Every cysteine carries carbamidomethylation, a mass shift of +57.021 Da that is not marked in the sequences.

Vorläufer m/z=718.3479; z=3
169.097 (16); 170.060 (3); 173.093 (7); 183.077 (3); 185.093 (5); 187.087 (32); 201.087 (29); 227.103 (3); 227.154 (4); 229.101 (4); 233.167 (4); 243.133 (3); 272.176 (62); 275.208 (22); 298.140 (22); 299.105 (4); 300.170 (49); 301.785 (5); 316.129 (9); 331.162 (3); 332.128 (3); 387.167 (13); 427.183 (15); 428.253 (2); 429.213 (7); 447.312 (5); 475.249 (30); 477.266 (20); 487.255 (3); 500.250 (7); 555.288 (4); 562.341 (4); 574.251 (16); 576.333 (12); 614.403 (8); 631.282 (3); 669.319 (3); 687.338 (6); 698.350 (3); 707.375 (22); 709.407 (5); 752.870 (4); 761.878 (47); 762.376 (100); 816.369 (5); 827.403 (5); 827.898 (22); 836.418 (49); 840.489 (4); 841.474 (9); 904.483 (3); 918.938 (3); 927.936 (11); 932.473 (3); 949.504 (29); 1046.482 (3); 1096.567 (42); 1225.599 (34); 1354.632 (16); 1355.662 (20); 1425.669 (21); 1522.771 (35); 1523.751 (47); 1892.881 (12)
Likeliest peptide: LWEAMPAEEFIQ[+0.9840]MVSDKK, very high, 99%
PTMs: deamidation on Q12
Elemental formula: C97H149N21O30S2
Share of listed intensity explained: 62%
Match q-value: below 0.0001
Order not fixed by the main ion series: L1-W2, A7-E8, S15-D16
Assigned peaks: 169.097 int PA, 173.093 int EA-CO, 183.077 int EA-H2O, 201.087 int EA, 229.101 int MP, 243.133 int IQ[+0.9840], 272.176 a(2), 275.208 y(2), 298.140 int PAE, 300.170 b(2), 316.129 int WE, 331.162 int SDK, 332.128 int EAM, 387.167 int WEA, 427.183 int PAEE, 429.213 b(3), 475.249 y(8)(2+), 477.266 y(4), 500.250 b(4), 574.251 int PAEEF, 576.333 y(5), 631.282 b(5), 669.319 y(11)-NH3(2+), 687.338 int PAEEFI, 707.375 y(6), 752.870 y(13)-H2O(2+), 761.878 y(13)(2+), 827.403 y(14)(2+), 836.418 y(7), 932.473 y(8)-NH3, 949.504 y(8), 1096.567 y(9), 1225.599 y(10), 1425.669 y(12)

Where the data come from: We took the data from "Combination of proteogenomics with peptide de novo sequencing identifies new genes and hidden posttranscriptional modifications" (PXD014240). Sample origin: Sordaria macrospora. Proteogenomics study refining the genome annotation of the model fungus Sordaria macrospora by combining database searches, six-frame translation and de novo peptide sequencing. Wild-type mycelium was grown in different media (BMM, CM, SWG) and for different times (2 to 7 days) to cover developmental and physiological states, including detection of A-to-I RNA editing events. Enzyme: trypsin.